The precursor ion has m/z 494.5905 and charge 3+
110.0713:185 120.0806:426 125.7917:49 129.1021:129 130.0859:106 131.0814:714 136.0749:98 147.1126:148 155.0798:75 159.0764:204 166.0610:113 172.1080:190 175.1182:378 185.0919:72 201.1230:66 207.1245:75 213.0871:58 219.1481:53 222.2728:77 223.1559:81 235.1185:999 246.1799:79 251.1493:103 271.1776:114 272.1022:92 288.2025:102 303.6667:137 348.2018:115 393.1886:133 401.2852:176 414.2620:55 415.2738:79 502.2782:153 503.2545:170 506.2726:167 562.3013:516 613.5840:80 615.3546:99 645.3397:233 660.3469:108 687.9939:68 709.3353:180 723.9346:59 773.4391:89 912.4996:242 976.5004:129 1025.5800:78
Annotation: none made
ID: not identified
Measured neutral mass: 1480.750 Da

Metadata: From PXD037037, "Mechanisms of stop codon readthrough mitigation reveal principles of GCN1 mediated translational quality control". The study covers Caenorhabditis elegans and Homo sapiens. The digest was prepared with trypsin. Instrument and fragmentation method: Q Exactive HF, HCD.